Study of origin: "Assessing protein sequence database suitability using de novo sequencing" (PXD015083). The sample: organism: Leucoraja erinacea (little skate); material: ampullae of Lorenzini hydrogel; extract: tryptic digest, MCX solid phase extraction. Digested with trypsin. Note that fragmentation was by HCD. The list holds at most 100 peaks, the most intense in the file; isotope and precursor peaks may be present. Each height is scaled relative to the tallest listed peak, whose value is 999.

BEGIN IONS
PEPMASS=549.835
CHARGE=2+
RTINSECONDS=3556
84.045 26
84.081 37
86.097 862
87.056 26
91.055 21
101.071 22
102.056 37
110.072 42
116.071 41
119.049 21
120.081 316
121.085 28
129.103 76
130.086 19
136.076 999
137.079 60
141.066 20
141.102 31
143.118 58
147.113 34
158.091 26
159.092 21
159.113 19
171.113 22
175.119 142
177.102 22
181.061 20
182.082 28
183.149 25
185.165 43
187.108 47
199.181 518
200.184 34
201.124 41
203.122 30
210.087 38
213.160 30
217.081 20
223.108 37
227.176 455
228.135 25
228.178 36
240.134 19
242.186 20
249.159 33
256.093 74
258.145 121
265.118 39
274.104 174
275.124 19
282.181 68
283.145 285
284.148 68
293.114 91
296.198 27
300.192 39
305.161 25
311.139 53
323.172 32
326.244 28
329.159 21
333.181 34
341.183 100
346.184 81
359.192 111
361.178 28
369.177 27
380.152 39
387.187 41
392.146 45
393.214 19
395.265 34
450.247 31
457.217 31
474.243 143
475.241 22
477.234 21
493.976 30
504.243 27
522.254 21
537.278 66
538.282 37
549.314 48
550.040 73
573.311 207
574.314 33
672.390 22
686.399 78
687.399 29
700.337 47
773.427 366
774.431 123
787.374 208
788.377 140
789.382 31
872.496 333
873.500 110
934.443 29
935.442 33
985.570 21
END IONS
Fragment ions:
175.12	y1 +R
346.18	y3 +GN
474.24	y4 +Q
573.31	y5 +V
686.40	y6 +L
773.43	y7 +S
872.50	y8 +V
227.18	b2 +LL
326.24	b3 +V
158.09	y1-NH3
329.16	y3-NH3
457.22	y4-NH3
395.27	b4-H2O
199.18	a2
159.11	int VS-CO
185.17	int LV-CO
187.11	int VS
201.12	int SL
213.16	int LV
228.14	int VQ
282.18	int LVS-H2O
300.19	int LVS
84.05	immonium Q-NH3
86.10	immonium L/I
87.06	immonium N
101.07	immonium Q
200.18	a2 iso1
228.18	b2 iso1
574.31	y5 iso1
687.40	y6 iso1
774.43	y7 iso1
873.50	y8 iso1
Call: LLVSLVQGNR (99%)
Chemical formula: C48H87N15O14
Calculated mass: 1097.6557 Da
Matched intensity: 47%
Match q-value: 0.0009
Protein: Annexin (LOC103505600, A0A1S3CUN8)
Neutral mass: 1097.655 Da
Stretches of unproven order: G8-N9